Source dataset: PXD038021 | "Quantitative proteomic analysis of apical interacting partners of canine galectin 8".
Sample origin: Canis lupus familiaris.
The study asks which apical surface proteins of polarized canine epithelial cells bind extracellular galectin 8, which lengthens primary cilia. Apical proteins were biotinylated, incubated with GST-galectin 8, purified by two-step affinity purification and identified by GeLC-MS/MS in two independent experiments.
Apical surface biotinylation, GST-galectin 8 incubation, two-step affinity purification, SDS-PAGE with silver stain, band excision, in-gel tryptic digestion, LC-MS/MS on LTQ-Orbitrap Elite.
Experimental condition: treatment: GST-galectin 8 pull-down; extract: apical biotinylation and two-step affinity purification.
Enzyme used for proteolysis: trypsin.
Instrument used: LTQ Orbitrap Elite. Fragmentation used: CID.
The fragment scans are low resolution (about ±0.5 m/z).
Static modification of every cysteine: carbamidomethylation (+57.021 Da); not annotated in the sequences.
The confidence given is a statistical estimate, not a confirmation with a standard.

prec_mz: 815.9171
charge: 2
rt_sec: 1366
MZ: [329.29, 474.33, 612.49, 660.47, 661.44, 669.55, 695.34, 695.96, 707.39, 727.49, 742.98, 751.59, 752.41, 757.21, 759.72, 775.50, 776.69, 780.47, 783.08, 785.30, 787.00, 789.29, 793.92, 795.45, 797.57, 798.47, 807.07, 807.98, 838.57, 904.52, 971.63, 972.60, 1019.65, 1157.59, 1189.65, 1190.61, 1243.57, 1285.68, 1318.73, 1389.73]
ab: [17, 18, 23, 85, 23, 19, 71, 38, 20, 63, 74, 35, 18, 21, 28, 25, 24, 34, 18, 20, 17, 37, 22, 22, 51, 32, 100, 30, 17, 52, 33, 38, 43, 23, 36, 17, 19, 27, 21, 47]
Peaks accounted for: y4 = 474.33; y6 +GE = 660.47; y7 +D = 775.50; y8 +E = 904.52; y9 +D = 1019.65; y11 +GL = 1189.65; y12 +E = 1318.73; y13 +A = 1389.73; y13(2+) = 695.34; y14(2+) +K = 759.72; b6 = 612.49; b7 +D = 727.49; b9 +ED = 971.63; b11 +GE = 1157.59; b12 +K = 1285.68; b13(2+) +Q = 707.39; b14(2+) +A = 742.98; y3-NH3 = 329.29; b8-H2O = 838.57; precursor-H2O(2+) = 807.07; y6 13C = 661.44; y11 13C = 1190.61
Peptide call: LKAEGLDEDGEKQAK (prob. 99%)
Chemical formula: C68H115N19O27; Monoisotopic mass: 1629.8210 Da; Matched intensity: 64%; Bond coverage: 12 of 14; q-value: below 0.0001; Order not shown by the fragments: G5-L6, G10-E11